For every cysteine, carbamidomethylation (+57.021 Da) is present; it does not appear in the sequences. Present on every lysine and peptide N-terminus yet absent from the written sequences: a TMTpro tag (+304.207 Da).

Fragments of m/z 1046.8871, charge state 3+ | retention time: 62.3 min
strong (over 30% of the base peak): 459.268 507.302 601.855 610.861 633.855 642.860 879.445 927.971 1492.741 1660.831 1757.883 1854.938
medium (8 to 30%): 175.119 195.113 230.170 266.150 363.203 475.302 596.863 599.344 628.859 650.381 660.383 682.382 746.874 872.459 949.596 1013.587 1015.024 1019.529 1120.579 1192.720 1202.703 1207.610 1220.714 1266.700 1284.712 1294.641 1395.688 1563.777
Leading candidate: M(ox)KEPSSPPPAPTSSTFGLQDGNLR, high, 99%
Mods: oxidation on M1
Formula: C124[13C]14H222N32[15N]4O44S
Calculated monoisotopic mass: 3137.6312 Da
Precursor mass error: +2.6 ppm
Bonds covered: 15 of 23
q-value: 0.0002
Protein: MICOS complex subunit MIC25 (CHCHD6, Q9BRQ6)
Residues: 38-61
Species: Homo sapiens
Neutral mass: 3137.639 Da
Order taken from the database: M1-E3, P4-S5, G17-D20, G21-L23
Peak assignments:
m/z 175.119: y1
m/z 195.113: PP internal
m/z 266.150: PPA internal
m/z 363.203: PPPA internal
m/z 459.268: y4
m/z 507.302: b3^2
m/z 599.344: b5^2
m/z 633.855: b6-18^2
m/z 642.860: b6^2
m/z 682.382: b7-18^2
m/z 746.874: y14^2
m/z 872.459: y8
m/z 879.445: y17^2
m/z 927.971: y18^2
m/z 949.596: b3-64
m/z 1013.587: b3
m/z 1019.529: y9
m/z 1120.579: y10
m/z 1207.610: y11
m/z 1220.714: b6-64
m/z 1266.700: b6-18
m/z 1284.712: b6
m/z 1294.641: y12
m/z 1395.688: y13
m/z 1492.741: y14
m/z 1563.777: y15
m/z 1660.831: y16
m/z 1757.883: y17
m/z 1854.938: y18

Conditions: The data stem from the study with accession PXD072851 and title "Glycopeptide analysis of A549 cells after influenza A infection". The sample: organism: Homo sapiens; influenza A virus; strain: A549; material: cells; fraction: F14. The sample was digested using trypsin. Acquired with HCD fragmentation.